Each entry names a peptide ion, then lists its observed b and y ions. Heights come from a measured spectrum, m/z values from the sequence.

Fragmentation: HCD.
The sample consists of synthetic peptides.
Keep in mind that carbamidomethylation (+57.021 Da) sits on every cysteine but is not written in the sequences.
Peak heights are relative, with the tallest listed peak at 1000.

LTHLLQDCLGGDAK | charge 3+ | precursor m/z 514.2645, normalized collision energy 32
147.113: 109 <y1> | 215.139: 12 <b2> | 218.150: 292 <y2> | 224.114: 3 <y5^2> | 280.656: 18 <y6^2>
289.687: 13 <b5^2> | 333.177: 63 <y3> | 352.198: 183 <b3> | 353.716: 33 <b6^2> | 360.671: 25 <y7^2>
390.198: 77 <y4> | 411.229: 135 <b7^2> | 447.220: 1000 <y5> | 465.282: 221 <b4> | 491.245: 17 <b8^2>
560.304: 373 <y6> | 578.366: 162 <b5> | 663.827: 6 <y12^2> | 706.425: 94 <b6> | 714.351: 14 <y13^2>
720.334: 108 <y7> | 821.452: 136 <b7> | 835.361: 128 <y8> | 981.482: 100 <b8> | 1076.504: 5 <y10>
1189.588: 3 <y11>

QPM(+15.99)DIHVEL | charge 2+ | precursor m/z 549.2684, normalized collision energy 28
132.102: 1000 <y1> | 261.145: 164 <y2> | 360.213: 167 <y3> | 436.713: 157 <y7^2> | 483.721: 175 <b8^2>
485.239: 272 <y8^2> | 497.272: 694 <y4> | 610.356: 367 <y5> | 725.383: 617 <y6> | 872.418: 290 <y7>
966.435: 175 <b8>

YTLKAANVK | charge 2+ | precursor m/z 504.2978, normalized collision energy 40
147.113: 1000 <y1> | 216.134: 86 <y4^2> | 246.181: 219 <y2> | 265.118: 394 <b2> | 315.700: 143 <y6^2>
360.224: 136 <y3> | 372.242: 90 <y7^2> | 422.766: 173 <y8^2> | 431.261: 392 <y4> | 502.298: 751 <y5>
630.393: 673 <y6> | 743.477: 354 <y7> | 762.414: 82 <b7> | 844.525: 132 <y8>

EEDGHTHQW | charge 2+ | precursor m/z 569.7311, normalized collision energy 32
205.097: 733 <y1> | 259.092: 328 <b2> | 333.156: 711 <y2> | 354.664: 192 <y5^2> | 374.119: 46 <b3>
383.175: 302 <y6^2> | 403.657: 455 <b7^2> | 440.688: 483 <y7^2> | 467.686: 818 <b8^2> | 470.215: 603 <y3>
505.210: 253 <y8^2> | 568.200: 329 <b5> | 571.262: 566 <y4> | 669.247: 401 <b6> | 708.321: 285 <y5>
765.343: 526 <y6> | 806.306: 907 <b7> | 880.370: 1000 <y7> | 934.365: 514 <b8> | 1009.412: 105 <y8>

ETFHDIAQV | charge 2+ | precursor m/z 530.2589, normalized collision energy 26
118.086: 313 <y1> | 231.098: 25 <b2> | 246.145: 174 <y2> | 315.630: 18 <b5^2> | 317.182: 48 <y3>
372.172: 53 <b6^2> | 407.690: 136 <b7^2> | 471.719: 116 <b8^2> | 515.225: 49 <b4> | 630.252: 265 <b5>
682.352: 6 <y6> | 743.336: 526 <b6> | 814.373: 1000 <b7> | 829.420: 24 <y7> | 942.432: 444 <b8>

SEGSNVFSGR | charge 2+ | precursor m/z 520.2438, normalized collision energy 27
175.119: 12 <y1> | 217.082: 550 <b2> | 232.140: 57 <y2> | 274.103: 121 <b3> | 319.172: 207 <y3>
340.180: 10 <y6^2> | 361.135: 46 <b4> | 383.696: 6 <y7^2> | 412.206: 15 <y8^2> | 466.241: 821 <y4>
475.178: 31 <b5> | 476.728: 23 <y9^2> | 565.309: 214 <y5> | 574.247: 77 <b6> | 679.352: 228 <y6>
721.315: 11 <b7> | 766.384: 140 <y7> | 808.347: 3 <b8> | 823.406: 1000 <y8> | 952.448: 11 <y9>

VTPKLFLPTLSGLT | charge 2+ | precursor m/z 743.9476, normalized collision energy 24
120.066: 39 <y1> | 201.123: 271 <b2> | 233.150: 99 <y2> | 290.171: 48 <y3> | 377.203: 99 <y4>
426.271: 5 <b4> | 448.784: 13 <b8^2> | 490.287: 111 <y5> | 499.308: 71 <b9^2> | 539.355: 51 <b5>
555.850: 68 <b10^2> | 591.335: 20 <y6> | 627.876: 200 <b12^2> | 643.890: 1000 <y12^2> | 684.419: 222 <b13^2>
686.424: 177 <b6> | 688.388: 691 <y7> | 694.413: 36 <y13^2> | 799.508: 442 <b7> | 801.472: 158 <y8>
896.560: 13 <b8> | 948.540: 18 <y9> | 997.608: 133 <b9> | 1061.624: 19 <y10> | 1110.692: 119 <b10>
1197.724: 83 <b11> | 1254.746: 152 <b12> | 1286.772: 178 <y12> | 1367.830: 7 <b13>

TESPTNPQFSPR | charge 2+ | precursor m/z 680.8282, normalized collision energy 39
175.119: 269 <y1> | 231.098: 426 <b2> | 272.172: 156 <y2> | 318.130: 96 <b3> | 359.204: 159 <y3>
366.195: 134 <y6^2> | 506.272: 197 <y4> | 522.267: 24 <y9^2> | 634.331: 86 <y5> | 731.383: 1000 <y6>
845.426: 274 <y7> | 946.474: 214 <y8> | 1043.527: 377 <y9> | 1130.559: 233 <y10>

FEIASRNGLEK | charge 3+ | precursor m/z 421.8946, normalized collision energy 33
147.113: 1000 <y1> | 276.155: 187 <y2> | 277.118: 532 <b2> | 389.239: 23 <y3> | 402.222: 149 <y7^2>
437.741: 722 <y8^2> | 494.283: 975 <y9^2> | 558.804: 373 <y10^2> | 560.304: 45 <y5> | 704.373: 37 <b6>
716.405: 27 <y6> | 803.437: 255 <y7> | 874.474: 542 <y8> | 988.521: 29 <b9>